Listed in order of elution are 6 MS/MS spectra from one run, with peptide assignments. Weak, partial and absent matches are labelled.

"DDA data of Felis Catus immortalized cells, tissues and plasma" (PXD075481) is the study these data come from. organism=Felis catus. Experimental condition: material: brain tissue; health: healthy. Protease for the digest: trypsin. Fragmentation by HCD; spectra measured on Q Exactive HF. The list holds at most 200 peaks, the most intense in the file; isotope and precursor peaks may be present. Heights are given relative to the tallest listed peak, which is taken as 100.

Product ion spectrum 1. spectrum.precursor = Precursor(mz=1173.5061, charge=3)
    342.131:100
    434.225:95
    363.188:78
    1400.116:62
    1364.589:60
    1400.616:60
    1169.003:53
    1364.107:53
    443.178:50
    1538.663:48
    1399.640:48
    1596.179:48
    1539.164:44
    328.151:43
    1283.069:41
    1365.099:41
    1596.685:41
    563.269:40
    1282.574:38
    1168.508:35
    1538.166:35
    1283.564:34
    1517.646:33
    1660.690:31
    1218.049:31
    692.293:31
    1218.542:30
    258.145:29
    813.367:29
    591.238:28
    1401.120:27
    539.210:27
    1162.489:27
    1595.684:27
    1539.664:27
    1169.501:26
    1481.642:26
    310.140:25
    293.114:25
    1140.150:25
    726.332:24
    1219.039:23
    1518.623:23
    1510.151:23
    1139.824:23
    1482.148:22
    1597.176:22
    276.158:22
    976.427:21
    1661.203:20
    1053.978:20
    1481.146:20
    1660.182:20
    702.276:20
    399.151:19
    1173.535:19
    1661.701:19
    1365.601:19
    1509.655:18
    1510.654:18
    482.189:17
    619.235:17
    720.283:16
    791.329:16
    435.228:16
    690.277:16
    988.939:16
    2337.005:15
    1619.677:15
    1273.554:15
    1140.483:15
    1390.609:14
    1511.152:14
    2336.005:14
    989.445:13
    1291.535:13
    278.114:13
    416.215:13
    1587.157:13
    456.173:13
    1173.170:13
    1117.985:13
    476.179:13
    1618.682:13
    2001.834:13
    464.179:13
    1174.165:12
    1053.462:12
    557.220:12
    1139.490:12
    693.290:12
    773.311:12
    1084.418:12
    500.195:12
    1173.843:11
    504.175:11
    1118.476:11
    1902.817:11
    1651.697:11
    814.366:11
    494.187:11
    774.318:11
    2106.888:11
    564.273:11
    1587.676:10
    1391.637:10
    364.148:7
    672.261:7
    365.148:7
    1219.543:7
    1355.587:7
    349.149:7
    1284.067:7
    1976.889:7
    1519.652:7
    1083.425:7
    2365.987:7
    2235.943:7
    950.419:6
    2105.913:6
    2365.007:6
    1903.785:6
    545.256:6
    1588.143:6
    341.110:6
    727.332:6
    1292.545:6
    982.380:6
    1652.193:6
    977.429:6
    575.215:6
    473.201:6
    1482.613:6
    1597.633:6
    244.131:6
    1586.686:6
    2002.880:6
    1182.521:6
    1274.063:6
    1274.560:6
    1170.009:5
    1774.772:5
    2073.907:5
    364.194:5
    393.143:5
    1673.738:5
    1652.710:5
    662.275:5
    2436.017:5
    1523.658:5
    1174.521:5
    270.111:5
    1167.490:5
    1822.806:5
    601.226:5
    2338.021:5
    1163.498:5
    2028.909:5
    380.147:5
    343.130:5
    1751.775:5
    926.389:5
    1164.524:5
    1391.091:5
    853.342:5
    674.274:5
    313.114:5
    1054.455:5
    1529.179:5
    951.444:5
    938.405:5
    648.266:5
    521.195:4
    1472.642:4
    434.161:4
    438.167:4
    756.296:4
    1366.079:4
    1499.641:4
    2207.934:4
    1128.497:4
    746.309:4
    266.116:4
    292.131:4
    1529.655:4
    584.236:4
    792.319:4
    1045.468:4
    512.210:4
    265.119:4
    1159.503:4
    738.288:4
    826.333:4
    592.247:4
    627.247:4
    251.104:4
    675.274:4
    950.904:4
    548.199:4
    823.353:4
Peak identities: y2 (276.158), y3 (363.188), y4 (434.225), y5 (563.269), y6 (726.332), y7 (813.367), y8 (976.427), y10 (1162.489), y11 (1291.535), y13 (1517.646), y14 (1618.682), y15 (1774.772), y16^2 (938.405), y17 (1976.889), y17^2 (988.939), y18 (2105.913), y18^2 (1053.462), y19^2 (1117.985), y20 (2336.005), y20^2 (1168.508), y21^2 (1218.049), y22^2 (1282.574), y23^2 (1364.107), y25^2 (1481.146), y26^2 (1509.655), y27^2 (1538.166), y28^2 (1595.684), y29^2 (1660.182), y30^3 (1139.490), b3 (328.151), b4 (443.178), b5 (500.195), b6 (557.220), b7 (720.283), b8 (791.329), b10 (1083.425), b17^2 (950.419), y2-H2O (258.145), y4-H2O (416.215), y5-H2O (545.256), y20-H2O^2 (1159.503), y22-H2O^2 (1273.554), y23-NH3^2 (1355.587), y24-H2O^2 (1390.609), y24-NH3^2 (1391.091), y25-NH3^2 (1472.642), y27-H2O^2 (1529.179), y27-NH3^2 (1529.655), y28-H2O^2 (1586.686), y28-NH3^2 (1587.157), y29-NH3^2 (1651.697), b3-H2O (310.140), b5-H2O (482.189), b6-H2O (539.210), b7-H2O (702.276), b8-H2O (773.311), a7 (692.293), precursor-NH3^3 (1167.490), precursor^3 (1173.170), int. YS (251.104), int. YE-CO (265.119), int. GGY (278.114), int. GYA (292.131), int. YE (293.114), int. PED (342.131), int. GGYA (349.149), int. AYE (364.148), int. EYS (380.147), int. DGGY (393.143), int. PEDG (399.151), int. PEDGG (456.173), int. PEDGGY (619.235), y3 M+1 (364.194), y4 M+1 (435.228), y5 M+1 (564.273), y6 M+1 (727.332), b8-H2O M+1 (774.318), y7 M+1 (814.366), y8 M+1 (977.429), y17^2 M+1 (989.445), y30^3 M+1 (1139.824), y30^3 M+2 (1140.150), y30^3 M+3 (1140.483), y10 M+1 (1163.498), y20^2 M+1 (1169.003), y20^2 M+2 (1169.501), y20^2 M+3 (1170.009), y21^2 M+1 (1218.542), y21^2 M+2 (1219.039), y21^2 M+3 (1219.543), y22-H2O^2 M+1 (1274.063), y22-H2O^2 M+2 (1274.560), y22^2 M+1 (1283.069), y22^2 M+2 (1283.564), y22^2 M+3 (1284.067), y11 M+1 (1292.545), y25^2 M+1 (1481.642), y25^2 M+2 (1482.148), y26^2 M+1 (1510.151), y26^2 M+2 (1510.654), y26^2 M+3 (1511.152), y27^2 M+1 (1538.663), y27^2 M+2 (1539.164), y27^2 M+3 (1539.664), y28^2 M+1 (1596.179), y28^2 M+2 (1596.685), y28^2 M+3 (1597.176), y14 M+1 (1619.677), y29-NH3^2 M+1 (1652.193), y29^2 M+1 (1660.690), y29^2 M+2 (1661.203), y29^2 M+3 (1661.701), y20 M+1 (2337.005), y20 M+2 (2338.021)
Peptide candidates:
1. TPEDGGYAYEVTEETTRTPEEGEYSYEASEK at M+1, probability 99%
Theoretical neutral mass: 3516.4852 Da
Intensity explained: 72%
Protein: Microtubule associated protein 1B (MAP1B, A0ABI7Y8G7)
Taxon: Felis catus
Observed mass: 3517.496 Da (M+1 peak)

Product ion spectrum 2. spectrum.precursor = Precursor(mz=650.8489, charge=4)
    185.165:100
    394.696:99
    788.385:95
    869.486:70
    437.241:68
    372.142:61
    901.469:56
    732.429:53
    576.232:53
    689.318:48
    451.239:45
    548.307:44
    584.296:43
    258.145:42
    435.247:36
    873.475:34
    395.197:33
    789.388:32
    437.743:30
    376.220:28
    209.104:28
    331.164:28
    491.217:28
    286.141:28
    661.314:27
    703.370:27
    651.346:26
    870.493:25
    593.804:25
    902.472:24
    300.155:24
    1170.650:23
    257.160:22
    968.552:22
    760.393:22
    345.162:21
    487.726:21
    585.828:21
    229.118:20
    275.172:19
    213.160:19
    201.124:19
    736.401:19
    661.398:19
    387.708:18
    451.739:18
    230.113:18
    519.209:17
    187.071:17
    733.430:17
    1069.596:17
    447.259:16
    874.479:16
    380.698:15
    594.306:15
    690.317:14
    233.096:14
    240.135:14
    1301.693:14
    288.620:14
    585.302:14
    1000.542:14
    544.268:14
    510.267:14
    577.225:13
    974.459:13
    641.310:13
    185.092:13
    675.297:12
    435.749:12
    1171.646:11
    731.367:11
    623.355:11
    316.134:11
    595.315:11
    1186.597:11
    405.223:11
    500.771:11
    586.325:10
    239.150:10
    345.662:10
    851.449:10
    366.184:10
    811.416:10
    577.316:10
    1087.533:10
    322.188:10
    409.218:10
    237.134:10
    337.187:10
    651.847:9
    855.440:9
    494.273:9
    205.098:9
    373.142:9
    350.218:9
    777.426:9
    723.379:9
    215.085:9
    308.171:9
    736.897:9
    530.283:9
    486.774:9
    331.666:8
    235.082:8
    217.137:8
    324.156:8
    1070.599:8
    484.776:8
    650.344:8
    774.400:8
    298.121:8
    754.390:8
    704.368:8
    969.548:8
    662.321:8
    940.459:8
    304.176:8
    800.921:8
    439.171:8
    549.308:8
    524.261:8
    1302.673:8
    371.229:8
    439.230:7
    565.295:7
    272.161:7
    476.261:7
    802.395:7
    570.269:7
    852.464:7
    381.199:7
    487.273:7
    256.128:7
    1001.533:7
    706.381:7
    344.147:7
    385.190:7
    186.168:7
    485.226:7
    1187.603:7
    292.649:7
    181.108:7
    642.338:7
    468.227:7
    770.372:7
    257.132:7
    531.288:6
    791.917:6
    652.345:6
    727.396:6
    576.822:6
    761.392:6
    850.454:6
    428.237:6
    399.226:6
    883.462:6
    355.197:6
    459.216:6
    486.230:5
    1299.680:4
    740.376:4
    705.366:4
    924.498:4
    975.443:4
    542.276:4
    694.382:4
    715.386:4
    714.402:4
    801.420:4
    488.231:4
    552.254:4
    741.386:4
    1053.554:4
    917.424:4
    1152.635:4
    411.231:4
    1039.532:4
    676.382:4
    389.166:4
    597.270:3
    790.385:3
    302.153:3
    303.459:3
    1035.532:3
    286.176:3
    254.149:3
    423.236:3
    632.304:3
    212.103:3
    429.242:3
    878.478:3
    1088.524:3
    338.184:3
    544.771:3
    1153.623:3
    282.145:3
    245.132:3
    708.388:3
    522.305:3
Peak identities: y2 (275.172), y3 (376.220), y4 (447.259), y5 (548.307), y7 (732.429), y8 (869.486), y8^2 (435.247), y9 (968.552), y9^2 (484.776), y10 (1069.596), y11 (1170.650), y11^2 (585.828), y12 (1301.693), y14^2 (736.401), y15^2 (800.921), y16^2 (850.454), b2 (213.160), b3 (350.218), b5 (584.296), b5^2 (292.649), b6 (731.367), b6^2 (366.184), b7 (788.385), b7^2 (394.696), b8 (901.469), b8^2 (451.239), b9 (1000.542), b9^2 (500.771), b10^2 (565.295), b11 (1186.597), b11^2 (593.804), b12 (1299.680), y2-H2O (257.160), y2-NH3 (258.145), y8-NH3 (852.464), y11-H2O (1152.635), y11-NH3 (1153.623), y11-H2O^2 (576.822), y11-NH3^2 (577.316), y12-H2O^2 (642.338), y14-H2O^2 (727.396), y15-H2O^2 (791.917), b7-H2O (770.372), b8-H2O (883.462), a2 (185.165), a6 (703.370), a7 (760.393), a8 (873.475), int. HA-CO (181.108), int. EG (187.071), int. TV (201.124), int. FG (205.098), int. HA (209.104), int. TQ-H2O (212.103), int. MT-H2O (215.085), int. LM-CO (217.137), int. VE (229.118), int. TQ (230.113), int. MT (233.096), int. HD[-18.0106] (235.082), int. VH (237.134), int. LM (245.132), int. EGL-H2O (282.145), int. VEG (286.141), int. AIT (286.176), int. EGL (300.155), int. GLM (302.153), int. VHA (308.171), int. HAI (322.188), int. TVH (338.184), int. HD[-18.0106]H (372.142), int. GIVE (399.226), int. TVHA (409.218), int. HAIT (423.236), int. D[-18.0106]HFG (439.171), int. TTVH (439.230), int. IHD[-18.0106]H (485.226), int. HD[-18.0106]HF (519.209), a2 M+1 (186.168), int. HD[-18.0106]H M+1 (373.142), b7^2 M+1 (395.197), y8^2 M+1 (435.749), b8^2 M+1 (451.739), y5 M+1 (549.308), b5 M+1 (585.302), y11^2 M+1 (586.325), b11^2 M+1 (594.306), a6 M+1 (704.368), a6 M+2 (705.366), y7 M+1 (733.430), y14^2 M+1 (736.897), a7 M+1 (761.392), b7 M+1 (789.388), b7 M+2 (790.385), y15^2 M+1 (801.420), y8 M+1 (870.493), a8 M+1 (874.479), b8 M+1 (902.472), y9 M+1 (969.548), y10 M+1 (1070.599), y11 M+1 (1171.646), b11 M+1 (1187.603)
Peptide candidates:
1. VIHD[-18.0106]HFGIVEGLMTTVHAITATQK, probability 85%
Theoretical neutral mass: 2599.3581 Da
Precursor error: +3.2 ppm
Intensity explained: 65%
Protein: Glyceraldehyde-3-phosphate dehydrogenase (GAPDH, Q9N2D5)
Taxon: Felis catus
Observed mass: 2599.366 Da

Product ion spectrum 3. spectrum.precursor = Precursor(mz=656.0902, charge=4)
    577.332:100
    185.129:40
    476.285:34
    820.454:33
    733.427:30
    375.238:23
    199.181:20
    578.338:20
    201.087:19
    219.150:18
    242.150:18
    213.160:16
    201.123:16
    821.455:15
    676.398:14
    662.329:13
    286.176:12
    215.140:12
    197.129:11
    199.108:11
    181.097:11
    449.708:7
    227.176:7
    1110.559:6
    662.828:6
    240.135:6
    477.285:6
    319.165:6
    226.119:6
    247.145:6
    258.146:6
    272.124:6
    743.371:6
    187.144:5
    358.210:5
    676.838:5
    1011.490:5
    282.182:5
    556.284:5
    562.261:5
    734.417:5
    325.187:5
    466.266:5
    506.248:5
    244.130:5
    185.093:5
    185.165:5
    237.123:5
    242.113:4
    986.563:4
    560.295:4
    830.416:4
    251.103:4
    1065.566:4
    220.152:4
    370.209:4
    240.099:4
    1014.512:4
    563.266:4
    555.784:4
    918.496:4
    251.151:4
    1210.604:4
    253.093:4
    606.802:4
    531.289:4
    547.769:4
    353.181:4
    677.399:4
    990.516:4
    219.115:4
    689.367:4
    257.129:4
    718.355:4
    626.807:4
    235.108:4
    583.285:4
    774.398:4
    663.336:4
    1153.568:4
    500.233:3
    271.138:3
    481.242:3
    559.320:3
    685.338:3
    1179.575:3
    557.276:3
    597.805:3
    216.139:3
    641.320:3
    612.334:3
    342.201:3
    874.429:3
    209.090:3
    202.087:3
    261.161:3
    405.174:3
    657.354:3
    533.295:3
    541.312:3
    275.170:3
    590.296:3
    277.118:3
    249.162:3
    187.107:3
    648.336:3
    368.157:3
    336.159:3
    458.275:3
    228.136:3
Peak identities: y3 (375.238), y4 (476.285), y5 (577.332), y6 (676.398), y7 (733.427), y8 (820.454), b2 (185.129), b13^2 (676.838), y3-NH3 (358.210), y4-H2O (458.275), y5-H2O (559.320), y5-NH3 (560.295), b11-NH3^2 (562.261), int. SGV-H2O (226.119), int. AAP (240.135), int. SGV (244.130), int. GVT (258.146), y4 M+1 (477.285), y5 M+1 (578.338), y6 M+1 (677.399), y8 M+1 (821.455)
Peptide candidates:
1. LAAPSYGDLN[+0.9840]HLVSLTM[+15.9949]SGVTTSLR at M+1, probability 60%
2. LAAPSYGDLNHLVSLTM[+15.9949]SGVTTSLR at M+2, probability 30%
A deamidated peptide is hard to tell from a heavier isotope of the unmodified one.
Protein: Tubulin beta chain (TUBB1, B5LX42)
Taxon: Felis catus
Observed mass: 2620.332 Da (M+1 peak)

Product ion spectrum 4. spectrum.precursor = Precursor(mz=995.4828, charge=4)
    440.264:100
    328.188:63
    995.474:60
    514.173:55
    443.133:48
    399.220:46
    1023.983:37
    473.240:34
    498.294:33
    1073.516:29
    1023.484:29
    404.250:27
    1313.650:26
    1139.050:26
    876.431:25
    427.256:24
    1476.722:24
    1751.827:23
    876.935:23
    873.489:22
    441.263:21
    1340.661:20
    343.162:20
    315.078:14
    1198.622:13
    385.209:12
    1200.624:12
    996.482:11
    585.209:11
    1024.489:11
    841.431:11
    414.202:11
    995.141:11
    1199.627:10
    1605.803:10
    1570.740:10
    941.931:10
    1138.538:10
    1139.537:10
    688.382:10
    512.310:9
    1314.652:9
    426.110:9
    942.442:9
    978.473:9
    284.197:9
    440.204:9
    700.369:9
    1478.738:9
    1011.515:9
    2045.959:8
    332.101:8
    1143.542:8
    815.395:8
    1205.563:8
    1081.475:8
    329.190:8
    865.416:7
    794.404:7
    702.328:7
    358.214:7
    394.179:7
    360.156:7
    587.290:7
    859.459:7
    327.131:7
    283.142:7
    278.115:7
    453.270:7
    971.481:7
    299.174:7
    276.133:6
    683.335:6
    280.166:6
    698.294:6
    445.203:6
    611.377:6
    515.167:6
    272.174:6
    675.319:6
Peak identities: y4 (404.250), y6 (688.382), y8 (873.489), y13 (1476.722), y15^2 (876.431), y17 (2045.959), y17^2 (1023.484), y19^2 (1138.538), b3 (328.188), b4 (427.256), b5 (498.294), b6 (611.377), b8 (841.431), b11 (1198.622), b12 (1313.650), int. IVA (284.197), int. DLN (343.162), int. PFI (358.214), int. DPF (360.156), int. YMV (394.179), int. DPFI (473.240), int. PFIDLN (700.369), b3 M+1 (329.190), y15^2 M+1 (876.935), y17^2 M+1 (1023.983), y17^2 M+2 (1024.489), b11 M+1 (1199.627), b11 M+2 (1200.624), b12 M+1 (1314.652)
Peptide candidates:
1. VDIVAIN[+0.9840]DPFIDLNYMVYMFQYDSTHGKFHGTVK, probability 75%
2. VDIVAINDPFIDLNYMVYMFQYDSTHGKFHGTVK at M+1, probability 5%
3. VDIVAINDPFIDLN[+0.9840]YMVYMFQYDSTHGKFHGTVK, probability 5%
Observed mass: 3977.902 Da

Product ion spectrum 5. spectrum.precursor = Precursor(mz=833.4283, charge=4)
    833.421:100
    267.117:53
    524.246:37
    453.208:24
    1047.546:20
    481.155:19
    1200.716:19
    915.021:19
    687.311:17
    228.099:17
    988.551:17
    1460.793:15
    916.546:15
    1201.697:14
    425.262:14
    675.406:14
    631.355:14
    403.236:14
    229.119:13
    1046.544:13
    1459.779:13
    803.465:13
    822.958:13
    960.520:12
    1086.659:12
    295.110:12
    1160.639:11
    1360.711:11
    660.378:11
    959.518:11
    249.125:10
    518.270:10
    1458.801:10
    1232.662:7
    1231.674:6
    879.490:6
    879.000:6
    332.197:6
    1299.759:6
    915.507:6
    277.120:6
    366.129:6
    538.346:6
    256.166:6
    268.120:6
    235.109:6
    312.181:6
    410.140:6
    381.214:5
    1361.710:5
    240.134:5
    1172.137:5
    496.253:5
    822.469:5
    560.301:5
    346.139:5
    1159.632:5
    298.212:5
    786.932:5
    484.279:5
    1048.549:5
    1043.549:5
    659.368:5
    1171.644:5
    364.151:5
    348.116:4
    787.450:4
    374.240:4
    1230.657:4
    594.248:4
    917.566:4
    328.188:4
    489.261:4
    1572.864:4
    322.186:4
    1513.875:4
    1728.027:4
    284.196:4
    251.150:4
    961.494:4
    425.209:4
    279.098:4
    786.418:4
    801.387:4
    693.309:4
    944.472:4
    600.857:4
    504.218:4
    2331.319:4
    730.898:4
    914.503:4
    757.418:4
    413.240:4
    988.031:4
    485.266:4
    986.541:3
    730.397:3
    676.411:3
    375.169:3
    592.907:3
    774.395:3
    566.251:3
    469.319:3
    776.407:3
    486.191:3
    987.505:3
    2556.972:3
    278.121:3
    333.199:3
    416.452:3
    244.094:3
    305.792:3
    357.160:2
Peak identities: y2 (312.181), y3 (425.262), y4 (538.346), y5 (675.406), y6 (803.465), y7 (916.546), y9 (1086.659), y10 (1200.716), y10^2 (600.857), y11 (1299.759), y13 (1513.875), y15 (1728.027), y17^2 (986.541), y20^2 (1171.644), b2 (295.110), b3 (410.140), a2 (267.117), int. GLL (284.196), int. DIV (328.188), int. DSY (366.129), int. DSYD (481.155), a2 M+1 (268.120), y5 M+1 (676.411), y20^2 M+1 (1172.137)
Peptide candidates:
1. YMDSYDIVLEKDETLDVVNGLLQHILHR at M+2, probability 99%
Theoretical neutral mass: 3327.6809 Da
Intensity explained: 25%
Protein: 5'-nucleotidase (NT5C3A, A0ABI8A2J0)
Taxon: Felis catus
Observed mass: 3329.684 Da (M+2 peak)

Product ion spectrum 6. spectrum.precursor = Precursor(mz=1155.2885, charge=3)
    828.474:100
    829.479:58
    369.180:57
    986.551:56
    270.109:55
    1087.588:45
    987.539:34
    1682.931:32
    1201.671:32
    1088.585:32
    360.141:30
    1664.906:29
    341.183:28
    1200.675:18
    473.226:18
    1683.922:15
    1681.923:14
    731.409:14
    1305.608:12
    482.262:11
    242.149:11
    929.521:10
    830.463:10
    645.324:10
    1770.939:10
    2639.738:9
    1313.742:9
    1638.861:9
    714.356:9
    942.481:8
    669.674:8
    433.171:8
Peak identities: y7 (731.409), y8 (828.474), y9 (929.521), y10 (986.551), y11 (1087.588), y12 (1200.675), y13 (1313.742), y17 (1681.923), b3 (360.141), b4 (473.226), b8 (942.481), y17-NH3 (1664.906), int. PGD (270.109), int. PGDV (369.180), int. YPGD (433.171), int. PGDVI (482.262), y8 M+1 (829.479), y11 M+1 (1088.585), y12 M+1 (1201.671), y17 M+1 (1682.931), y17 M+2 (1683.922)
Peptide candidates:
1. TEELIAWVSQFVTLYPGDVILTGTPPGVGVFR at M+2, probability 85%
Theoretical neutral mass: 3460.8282 Da
Intensity explained: 81%
Protein: Fumarylacetoacetase-like C-terminal domain-containing protein (FAHD2A, A0ABI7Y0I2)
Taxon: Felis catus
Observed mass: 3462.844 Da (M+2 peak)